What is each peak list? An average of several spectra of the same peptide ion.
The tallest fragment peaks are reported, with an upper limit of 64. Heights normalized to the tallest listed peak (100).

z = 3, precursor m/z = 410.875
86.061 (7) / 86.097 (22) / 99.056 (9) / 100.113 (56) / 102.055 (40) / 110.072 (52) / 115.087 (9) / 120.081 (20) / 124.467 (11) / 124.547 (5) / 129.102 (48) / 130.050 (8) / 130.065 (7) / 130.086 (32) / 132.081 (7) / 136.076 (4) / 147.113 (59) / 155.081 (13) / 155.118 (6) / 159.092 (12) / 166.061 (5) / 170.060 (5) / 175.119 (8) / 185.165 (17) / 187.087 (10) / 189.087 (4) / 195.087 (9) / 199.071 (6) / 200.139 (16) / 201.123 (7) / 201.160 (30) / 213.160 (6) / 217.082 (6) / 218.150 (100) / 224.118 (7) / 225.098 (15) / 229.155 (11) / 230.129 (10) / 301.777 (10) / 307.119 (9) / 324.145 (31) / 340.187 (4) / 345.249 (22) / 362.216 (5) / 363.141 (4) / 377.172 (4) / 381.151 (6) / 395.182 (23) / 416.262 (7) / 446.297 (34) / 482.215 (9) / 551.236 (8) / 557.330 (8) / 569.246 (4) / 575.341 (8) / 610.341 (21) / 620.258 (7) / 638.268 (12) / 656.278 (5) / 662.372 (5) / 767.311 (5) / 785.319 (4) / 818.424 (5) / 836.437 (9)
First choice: AWHSSSETI(me)AK (0.99)
Calculated mass: 1229.6041 Da; Intensity explained: 69%; Protein's organism: Escherichia coli; Order not fixed by the main ion series: A1-H3
Fragment annotation:
imm. L/I 86.10
imm. E 102.06
imm. H 110.07
y_1-H2O 129.10
y_1-NH3 130.09
y_1 147.11
imm. W 159.09
b_3-H2O++ 189.09
internal SE-H2O 199.07
y_2-H2O 200.14
y_2-NH3 201.12
internal TI(me)-CO 201.16
internal SE 217.08
y_2 218.15
internal HS 225.10
internal TI(me) 229.16
a_2 230.13
internal WH 324.15
y_3 345.25
b_3-H2O 377.17
b_3 395.18
y_4 446.30
b_4 482.22
b_5-H2O 551.24
y_5-H2O 557.33
b_5 569.25
y_5 575.34
b_6-H2O 638.27
b_6 656.28
y_6 662.37
b_7-H2O 767.31
b_7 785.32
y_8-H2O 818.42
y_8 836.44

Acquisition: In terms of species, the sample is from Escherichia coli. Fragmentation mode: HCD.